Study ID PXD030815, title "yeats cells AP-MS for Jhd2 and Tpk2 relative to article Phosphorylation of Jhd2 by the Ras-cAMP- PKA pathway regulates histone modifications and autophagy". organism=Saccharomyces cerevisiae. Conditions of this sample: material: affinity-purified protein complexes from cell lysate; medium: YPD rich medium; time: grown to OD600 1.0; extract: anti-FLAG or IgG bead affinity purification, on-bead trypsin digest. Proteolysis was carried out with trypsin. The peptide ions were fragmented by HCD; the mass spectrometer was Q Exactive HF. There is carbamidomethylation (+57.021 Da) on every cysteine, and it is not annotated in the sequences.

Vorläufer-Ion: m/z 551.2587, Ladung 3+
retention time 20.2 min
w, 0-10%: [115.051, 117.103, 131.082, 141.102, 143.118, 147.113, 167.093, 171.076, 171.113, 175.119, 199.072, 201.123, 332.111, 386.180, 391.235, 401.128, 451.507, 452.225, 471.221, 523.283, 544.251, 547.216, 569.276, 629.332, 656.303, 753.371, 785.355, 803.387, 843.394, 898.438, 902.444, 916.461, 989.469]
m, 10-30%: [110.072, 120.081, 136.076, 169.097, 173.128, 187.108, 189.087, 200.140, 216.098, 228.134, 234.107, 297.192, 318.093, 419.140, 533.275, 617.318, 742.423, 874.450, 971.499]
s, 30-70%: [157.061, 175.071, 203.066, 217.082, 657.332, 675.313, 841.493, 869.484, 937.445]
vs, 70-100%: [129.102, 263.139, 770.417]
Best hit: SDDTPAKPSSSGMKPF (very strong, 99%)
Molecular formula: C70H110N18O26S
Monoisotopic mass: 1650.7559 Da
Precursor mass error: -1.0 ppm
Organism: Saccharomyces cerevisiae
Termini: one end was not made by the enzyme
Residues whose order the peaks leave open: S1-D2, P5-A6, P8-M13, P15-F16
Peak labels:
* 263.139 = y2
* 391.235 = y3
* 937.445 = y9
* 533.275 = y10++
* 617.318 = y12++
* 203.066 = b2
* 318.093 = b3
* 419.140 = b4
* 401.128 = b4-H2O
* 175.071 = a2
* 297.192 = PAK internal
* 332.111 = DDT internal
* 547.216 = PSSSGM internal
* 120.081 = Imm-F